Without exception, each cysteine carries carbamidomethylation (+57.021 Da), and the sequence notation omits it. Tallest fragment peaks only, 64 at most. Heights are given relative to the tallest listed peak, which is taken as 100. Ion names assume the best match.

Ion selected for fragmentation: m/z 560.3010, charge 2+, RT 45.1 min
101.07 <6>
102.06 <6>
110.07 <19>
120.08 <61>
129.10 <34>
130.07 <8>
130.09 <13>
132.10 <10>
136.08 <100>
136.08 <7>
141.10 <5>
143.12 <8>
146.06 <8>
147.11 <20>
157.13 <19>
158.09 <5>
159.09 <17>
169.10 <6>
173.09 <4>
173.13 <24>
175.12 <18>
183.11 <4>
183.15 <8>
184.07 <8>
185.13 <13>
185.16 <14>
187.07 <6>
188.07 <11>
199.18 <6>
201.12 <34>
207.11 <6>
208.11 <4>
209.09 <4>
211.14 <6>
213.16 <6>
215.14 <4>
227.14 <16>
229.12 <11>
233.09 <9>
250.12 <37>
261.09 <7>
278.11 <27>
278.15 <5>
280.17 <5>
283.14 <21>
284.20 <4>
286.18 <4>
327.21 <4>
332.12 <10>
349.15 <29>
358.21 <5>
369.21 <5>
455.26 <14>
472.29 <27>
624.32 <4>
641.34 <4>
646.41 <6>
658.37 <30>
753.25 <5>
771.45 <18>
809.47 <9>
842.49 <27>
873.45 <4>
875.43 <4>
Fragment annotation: y1 +R = 175.12; y4 +PSL = 472.29; y5 +W = 658.37; y6 +I = 771.45; y7 +A = 842.49; b2 +NY = 278.11; b3 +A = 349.15; y1-NH3 = 158.09; y4-NH3 = 455.26; y5-NH3 = 641.34; b2-NH3 = 261.09; b3-NH3 = 332.12; a2 = 250.12; int. AI-CO = 157.13; int. SL-CO = 173.13; int. SL-H2O = 183.11; int. AI = 185.13; int. SL = 201.12; imm. Y = 136.08; imm. W = 159.09
Proposed sequence: NYAIWPSLR 99%
PTMs: none
Molecular formula: C53H78N14O13
Calculated monoisotopic mass: 1118.5873 Da
Explained intensity: 53%
Cleavages seen: 5 of 8
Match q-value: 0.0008
Neutral mass: 1118.587 Da
Order not fixed by the main ion series: N1-Y2, P6-L8

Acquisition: Biological source: Macrostomum lignano. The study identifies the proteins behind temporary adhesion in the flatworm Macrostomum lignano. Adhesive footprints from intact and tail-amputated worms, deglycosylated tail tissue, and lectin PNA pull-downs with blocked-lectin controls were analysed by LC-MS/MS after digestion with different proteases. enzyme=trypsin. The instrument was Q Exactive, and the fragmentation method was HCD.